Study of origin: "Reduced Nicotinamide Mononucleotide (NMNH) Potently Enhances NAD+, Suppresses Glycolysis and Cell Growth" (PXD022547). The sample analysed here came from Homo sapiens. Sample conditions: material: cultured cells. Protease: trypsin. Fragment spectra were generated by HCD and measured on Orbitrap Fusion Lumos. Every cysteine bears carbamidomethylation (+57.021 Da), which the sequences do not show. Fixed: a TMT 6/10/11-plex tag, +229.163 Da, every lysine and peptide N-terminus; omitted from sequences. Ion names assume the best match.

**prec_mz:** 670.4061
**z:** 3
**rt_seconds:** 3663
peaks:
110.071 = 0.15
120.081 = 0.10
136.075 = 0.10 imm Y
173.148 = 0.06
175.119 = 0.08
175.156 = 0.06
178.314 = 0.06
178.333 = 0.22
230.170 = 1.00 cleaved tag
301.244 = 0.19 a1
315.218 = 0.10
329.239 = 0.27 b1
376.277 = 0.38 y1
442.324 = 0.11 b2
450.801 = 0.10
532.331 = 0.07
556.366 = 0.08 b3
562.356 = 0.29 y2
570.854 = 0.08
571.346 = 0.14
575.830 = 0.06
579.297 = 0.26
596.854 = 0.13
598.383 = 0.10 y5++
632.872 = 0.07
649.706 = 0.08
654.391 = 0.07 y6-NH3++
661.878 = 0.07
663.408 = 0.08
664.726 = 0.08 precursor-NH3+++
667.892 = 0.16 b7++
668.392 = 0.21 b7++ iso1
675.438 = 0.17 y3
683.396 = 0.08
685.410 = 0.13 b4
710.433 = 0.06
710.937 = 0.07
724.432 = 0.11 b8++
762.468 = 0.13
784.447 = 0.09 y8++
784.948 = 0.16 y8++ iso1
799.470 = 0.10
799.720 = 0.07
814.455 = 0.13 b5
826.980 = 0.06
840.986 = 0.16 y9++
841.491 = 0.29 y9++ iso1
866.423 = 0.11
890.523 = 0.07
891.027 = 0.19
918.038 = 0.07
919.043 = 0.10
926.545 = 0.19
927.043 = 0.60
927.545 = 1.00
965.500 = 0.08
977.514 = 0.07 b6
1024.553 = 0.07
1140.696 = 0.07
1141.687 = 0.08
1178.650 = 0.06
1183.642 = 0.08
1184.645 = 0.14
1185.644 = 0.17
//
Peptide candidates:
- VINEEYKIWK (99%)
PTMs: only the fixed ones
Formula: C87[13C]12H156N17[15N]3O23
Theoretical neutral mass: 2008.1966 Da
Share of listed intensity explained: 44%
Bonds covered: 9 of 9
Order not shown by the fragments: none